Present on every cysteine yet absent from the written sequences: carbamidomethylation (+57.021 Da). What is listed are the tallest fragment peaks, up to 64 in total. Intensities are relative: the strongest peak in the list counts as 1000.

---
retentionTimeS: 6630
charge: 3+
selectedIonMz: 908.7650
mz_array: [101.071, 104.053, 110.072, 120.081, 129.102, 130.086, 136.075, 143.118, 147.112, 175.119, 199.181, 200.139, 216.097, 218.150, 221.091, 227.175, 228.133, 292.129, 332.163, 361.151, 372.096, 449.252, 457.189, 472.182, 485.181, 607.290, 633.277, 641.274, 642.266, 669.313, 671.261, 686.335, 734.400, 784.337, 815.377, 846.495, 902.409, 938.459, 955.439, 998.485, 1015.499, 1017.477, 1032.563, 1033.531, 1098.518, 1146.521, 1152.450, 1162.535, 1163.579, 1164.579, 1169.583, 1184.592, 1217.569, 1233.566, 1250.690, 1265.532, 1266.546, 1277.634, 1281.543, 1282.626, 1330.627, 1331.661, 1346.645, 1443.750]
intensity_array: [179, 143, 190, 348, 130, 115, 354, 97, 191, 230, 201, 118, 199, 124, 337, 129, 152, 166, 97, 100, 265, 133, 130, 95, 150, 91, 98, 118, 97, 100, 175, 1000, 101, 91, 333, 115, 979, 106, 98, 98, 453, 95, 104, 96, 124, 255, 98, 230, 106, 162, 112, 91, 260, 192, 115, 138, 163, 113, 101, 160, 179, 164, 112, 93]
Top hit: YGASQVEDMGNIILAM(ox)ISEPYNHR
Estimated probability: 0.60
Other contenders: YGASQVEDM(ox)GNIILAMISEPYNHR 0.40
The peaks do not settle the modification site.
Protein match: Epithelial splicing regulatory protein 1 (ESRP1, Q6NXG1); Protein's organism: Homo sapiens; Precursor neutral mass: 2723.273 Da
Annotation (first sequence):
| m/z | ion |
|---|---|
| 101.071 | Q immonium |
| 104.053 | M immonium |
| 110.072 | H immonium |
| 136.075 | Y immonium |
| 175.119 | y1 |
| 199.181 | int(II-CO) |
| 200.139 | int(QV-CO) |
| 216.097 | int(SQ) |
| 221.091 | b2 |
| 227.175 | int(II) |
| 228.133 | int(QV) |
| 292.129 | b3 |
| 332.163 | int(LAM(ox)) |
| 361.151 | b4-H2O |
| 669.313 | y5-NH3 |
| 686.335 | y5 |
| 815.377 | y6 |
| 902.409 | y7 |
| 1015.499 | y8 |
| 1152.450 | b11 |
| 1162.535 | y9 |
| 1233.566 | y10 |
| 1265.532 | b12 |
| 1266.546 | b12 isotope |
| 1346.645 | y11 |

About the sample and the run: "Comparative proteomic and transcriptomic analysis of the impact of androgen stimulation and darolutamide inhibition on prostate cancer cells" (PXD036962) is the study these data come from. Sample source (organism): Homo sapiens. Conditions of this sample: strain: VCaP; material: prostate cancer cell line. Proteolysis was carried out with trypsin. The measurements used Q Exactive Plus as the mass spectrometer and HCD for fragmentation.